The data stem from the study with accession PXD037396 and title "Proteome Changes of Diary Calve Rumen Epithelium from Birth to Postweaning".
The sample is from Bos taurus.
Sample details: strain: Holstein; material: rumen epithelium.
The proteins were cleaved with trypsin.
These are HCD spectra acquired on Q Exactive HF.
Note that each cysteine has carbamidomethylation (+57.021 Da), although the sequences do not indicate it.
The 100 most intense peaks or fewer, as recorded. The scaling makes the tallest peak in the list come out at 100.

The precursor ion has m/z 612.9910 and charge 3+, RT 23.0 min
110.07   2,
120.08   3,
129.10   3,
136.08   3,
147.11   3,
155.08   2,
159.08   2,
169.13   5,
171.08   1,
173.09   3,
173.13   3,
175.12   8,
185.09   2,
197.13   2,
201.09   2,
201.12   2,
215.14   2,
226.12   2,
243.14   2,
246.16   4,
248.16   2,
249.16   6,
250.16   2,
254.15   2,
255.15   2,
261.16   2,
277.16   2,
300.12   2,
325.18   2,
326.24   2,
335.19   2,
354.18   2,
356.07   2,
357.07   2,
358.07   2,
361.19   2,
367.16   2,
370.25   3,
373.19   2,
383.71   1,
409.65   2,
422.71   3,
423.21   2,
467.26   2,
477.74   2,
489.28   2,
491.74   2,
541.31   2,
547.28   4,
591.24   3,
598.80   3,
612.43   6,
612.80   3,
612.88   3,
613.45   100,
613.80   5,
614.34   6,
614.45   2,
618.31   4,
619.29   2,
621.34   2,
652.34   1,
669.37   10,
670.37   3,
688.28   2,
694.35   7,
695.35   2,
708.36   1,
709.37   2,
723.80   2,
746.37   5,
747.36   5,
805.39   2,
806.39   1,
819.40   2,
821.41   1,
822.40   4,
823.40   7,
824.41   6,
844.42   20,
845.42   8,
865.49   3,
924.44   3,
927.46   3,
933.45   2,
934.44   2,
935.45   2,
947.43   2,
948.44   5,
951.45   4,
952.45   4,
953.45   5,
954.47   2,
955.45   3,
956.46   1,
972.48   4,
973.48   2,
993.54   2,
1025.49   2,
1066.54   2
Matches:
1. KPAPFQPVQPEESQVR | 99%
Mods: none; Theoretical neutral mass: 1835.9530 Da; Mass error: -1.0 ppm; Intensity explained: 26%; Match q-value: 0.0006; Protein match: Alpha-2-macroglobulin like 1 (A2ML1, F1MB32); Residues the ladder does not order: K1-F5, S13-V15
Ions assigned:
m/z 844.42: y7
m/z 669.37: b6
m/z 845.42: y7 M+1
m/z 175.12: y1
m/z 823.40: b15-NH3++
m/z 747.36: y6
m/z 972.48: y8
m/z 618.31: y5
m/z 955.45: y8-NH3
m/z 670.37: b6 M+1
m/z 422.71: y7++
m/z 120.08: imm. F
m/z 865.49: b8
m/z 541.31: b5
m/z 373.19: internal PFQ
m/z 973.48: y8 M+1
m/z 489.28: y4
m/z 423.21: y7++ M+1
m/z 993.54: b9
m/z 335.19: b6++
m/z 325.18: internal QPV
m/z 709.37: b13-H2O++
m/z 477.74: y8-H2O++
m/z 383.71: b7++
m/z 652.34: b6-NH3
m/z 956.46: y8-NH3 M+1